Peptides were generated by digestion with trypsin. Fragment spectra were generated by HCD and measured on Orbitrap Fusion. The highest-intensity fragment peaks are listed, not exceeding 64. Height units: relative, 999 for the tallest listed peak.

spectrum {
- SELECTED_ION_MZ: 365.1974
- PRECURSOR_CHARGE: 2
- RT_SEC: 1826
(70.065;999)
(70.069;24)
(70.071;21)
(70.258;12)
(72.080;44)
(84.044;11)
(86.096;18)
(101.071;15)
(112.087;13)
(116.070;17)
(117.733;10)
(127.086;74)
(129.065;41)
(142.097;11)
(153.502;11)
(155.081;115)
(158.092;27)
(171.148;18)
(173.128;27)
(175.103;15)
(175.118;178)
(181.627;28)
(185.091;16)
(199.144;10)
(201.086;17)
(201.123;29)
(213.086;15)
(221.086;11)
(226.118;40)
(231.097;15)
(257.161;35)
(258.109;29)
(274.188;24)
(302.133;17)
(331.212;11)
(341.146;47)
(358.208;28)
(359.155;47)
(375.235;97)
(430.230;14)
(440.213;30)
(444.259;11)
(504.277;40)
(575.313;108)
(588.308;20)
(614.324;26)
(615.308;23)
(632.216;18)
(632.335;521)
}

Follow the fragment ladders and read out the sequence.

Given a precursor m/z of 365.1974 and a charge of 2+, the neutral mass equals 728.380 Da.

Starting from water plus a proton (19.018), the y series reads from the C-terminus:
y1 175.118: +156.100 = R
y2 274.188: +99.070 = V
y3 375.235: +101.047 = T
y4 504.277: +129.042 = E
y5 575.313: +71.036 = A
y6 632.335: +57.022 = G
MH+ - last y ion: 97.05 = P

The b ladder begins at 1.007 (a proton) and is read from the N-terminus:
b2 155.081: +154.074 = perhaps G + P (order unknown)
b3 226.118: +71.037 = A

PGAETVR is the matched peptide, and its calculated mass is 728.382 Da.

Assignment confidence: confident, 99%
Fragment annotation: immonium P at 70.065, immonium V at 72.080, immonium E-H2O at 84.044, GA-CO internal at 101.071, immonium R-NH3 at 112.087, a2 at 127.086, GA internal at 129.065, b2 at 155.081, y1-NH3 at 158.092, TV-CO internal at 173.128, y1 at 175.118, AE internal at 201.086, TV internal at 201.123, ET-H2O internal at 213.086, b3 at 226.118, ET internal at 231.097, y2-NH3 at 257.161, GAE internal at 258.109, y2 at 274.188, AET internal at 302.133, y3-NH3 at 358.208, GAET internal at 359.155, y3 at 375.235, y4 at 504.277, y5 at 575.313, y6-H2O at 614.324, y6-NH3 at 615.308, y6 at 632.335